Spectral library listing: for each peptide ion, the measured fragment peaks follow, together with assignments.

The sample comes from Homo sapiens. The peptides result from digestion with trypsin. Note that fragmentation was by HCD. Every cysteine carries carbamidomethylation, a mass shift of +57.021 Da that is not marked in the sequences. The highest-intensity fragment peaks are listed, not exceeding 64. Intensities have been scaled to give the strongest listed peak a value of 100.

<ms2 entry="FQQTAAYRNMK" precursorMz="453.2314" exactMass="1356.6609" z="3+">
<mz_values>120.082 129.103 130.088 145.098 147.114 165.104 173.095 173.130 175.120 184.110 185.094 201.125 212.105 240.099 241.083 242.083 259.112 276.136 323.138 337.723 341.148 355.127 373.138 391.705 394.172 398.205 412.188 427.224 431.314 451.287 468.210 468.724 477.749 502.349 506.804 515.811 523.765 524.264 532.773 533.268 541.779 548.301 562.813 571.324 580.332 588.291 588.788 596.804 597.295 603.398 654.306 674.436 694.340 711.365 725.346 765.376 782.404 787.523 788.376 853.443 901.564 919.414 937.446 954.488</mz_values>
<intensity_values>100 11 7 3 8 27 4 56 8 4 3 9 6 5 4 9 9 13 4 4 5 11 3 5 3 4 4 6 4 6 4 4 9 6 4 4 5 6 14 25 5 6 4 15 16 3 4 5 17 18 3 25 5 12 3 4 13 6 6 14 5 4 3 9</intensity_values>
<annotation>"Imm-F" "y1-H2O" "y1-NH3" "int. TA-CO" "y1" "" "int. TA" "" "" "" "" "" "" "" "" "" "b2-NH3" "b2" "" "" "" "" "" "y6^2" "" "" "" "y7^2" "" "" "" "" "y8^2" "" "" "" "" "" "y9-H2O^2" "y9-NH3^2" "y9^2" "y4" "" "" "" "" "" "y10-H2O^2" "y10-NH3^2" "" "" "" "y5-NH3" "y5" "" "y6-NH3" "y6" "" "" "y7" "" "" "" "y8"</annotation>
</ms2>
Estimated confidence: 0.99

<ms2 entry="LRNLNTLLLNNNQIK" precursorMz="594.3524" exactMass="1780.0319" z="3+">
<mz_values>101.072 102.055 110.072 120.081 129.102 130.086 136.076 141.102 147.113 159.092 169.134 171.113 175.119 187.144 197.129 199.108 199.181 201.124 215.139 217.134 221.085 228.134 229.093 229.119 243.134 244.164 260.197 285.010 287.008 299.061 348.199 355.069 356.070 356.709 357.068 360.158 468.296 471.195 494.764 502.300 545.291 584.279 599.315 611.362 616.341 668.391 684.418 694.400 702.412 712.410 713.404 729.422 730.388 781.469 797.504 825.495 843.466 845.454 910.589 911.576 938.580 939.567 956.549 991.521</mz_values>
<intensity_values>15 17 53 53 100 44 57 13 51 30 15 13 44 17 16 14 17 78 43 21 14 16 20 13 13 13 13 42 16 16 13 52 59 22 30 18 20 17 27 15 15 13 13 41 25 17 41 42 15 81 18 13 45 14 37 60 48 17 35 14 27 13 14 16</intensity_values>
<annotation>"Imm-Q" "" "" "" "y1-H2O" "y1-NH3" "" "" "y1" "" "" "" "" "" "" "" "" "" "" "" "" "" "" "" "" "" "y2" "" "" "" "b6-NH3^2" "" "" "b6^2" "" "" "" "int. NNNQ" "" "y4" "" "" "y5-NH3" "b5" "y5" "" "a6" "b6-H2O" "" "b6" "" "" "y6" "" "a7" "b7" "y7" "" "a8" "" "b8" "" "y8" ""</annotation>
</ms2>
Estimated confidence: 0.99

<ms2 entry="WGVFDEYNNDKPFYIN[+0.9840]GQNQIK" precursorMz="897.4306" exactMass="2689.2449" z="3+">
<mz_values>120.082 129.103 130.066 132.082 136.076 147.114 159.093 170.061 184.114 217.135 219.151 227.083 244.110 245.132 260.199 298.158 315.184 326.151 343.179 344.123 358.175 392.148 408.193 445.226 458.254 502.303 507.189 521.280 588.251 605.277 649.381 656.302 661.844 687.384 689.293 717.292 725.894 785.389 802.412 840.424 879.408 891.755 915.498 970.481 978.989 1035.005 1043.511 1078.564 1092.514 1101.023 1166.054 1174.556 1224.071 1224.594 1225.626 1244.067 1252.607 1305.671 1322.684 1450.774 1546.701 1565.804 1661.735 1662.763</mz_values>
<intensity_values>11 15 22 11 7 7 52 11 3 8 3 18 100 7 5 10 3 7 41 3 3 6 10 3 3 5 7 3 18 8 3 3 10 48 5 8 3 6 89 5 6 5 38 5 21 9 23 22 7 25 11 39 7 10 8 3 23 5 61 6 5 3 3 3</intensity_values>
<annotation>"Imm-F" "y1-H2O" "" "" "Imm-Y" "y1" "Imm-W" "" "" "int. PF-CO" "" "" "b2" "int. PF" "y2" "" "a3" "" "b3" "int. NND" "int. NDK" "int. FDE" "int. PFY" "" "y8^2" "y4" "int. YNND" "int. PFYI" "" "b5" "" "" "y11^2" "y6" "" "" "y12^2" "y7-NH3" "y7" "y14^2" "" "parent-NH3^3" "y8" "y16-NH3^2" "y16^2" "y17-NH3^2" "y17^2" "y9" "y18-NH3^2" "y18^2" "y19-NH3^2" "y19^2" "" "" "y10" "" "y21^2" "y11-NH3" "y11" "y12" "" "y13" "" ""</annotation>
</ms2>
Estimated confidence: 0.99

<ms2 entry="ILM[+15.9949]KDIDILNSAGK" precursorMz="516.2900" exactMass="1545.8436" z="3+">
<mz_values>101.071 102.055 110.072 120.081 129.102 130.065 130.086 136.076 141.102 143.081 147.113 155.081 158.093 159.091 169.133 173.092 173.128 175.119 180.102 183.113 185.164 186.123 187.107 187.144 191.084 197.128 199.180 201.086 201.123 202.081 204.134 212.140 226.119 227.175 228.133 229.118 261.126 275.171 276.136 278.153 288.202 362.203 459.220 472.240 476.246 477.242 504.249 506.272 559.318 572.301 585.321 589.331 617.331 619.274 668.354 669.334 702.411 732.355 781.442 788.412 817.437 845.441 930.520 1045.541</mz_values>
<intensity_values>10 11 47 66 100 11 20 59 9 5 25 12 9 9 11 10 11 48 21 8 9 10 9 5 4 10 35 8 27 5 32 11 5 10 10 9 5 19 12 5 5 24 11 9 44 4 11 10 5 5 5 32 8 15 9 16 13 11 8 5 13 22 9 10</intensity_values>
<annotation>"" "" "" "" "y1-H2O" "" "y1-NH3" "" "" "" "y1" "" "" "" "" "y4-NH3^2" "" "" "" "" "" "y2-H2O" "y2-NH3" "" "" "" "a2" "" "" "" "y2" "" "" "b2" "" "" "" "y3" "" "" "" "y4" "y5-NH3" "int. KDID" "y5" "" "int. LM[+15.9949]KD" "" "" "y6-NH3" "" "y6" "b5" "" "" "" "y7" "" "b7-CH4SO" "" "y8" "b7" "y9" "y10"</annotation>
</ms2>
Estimated confidence: 0.99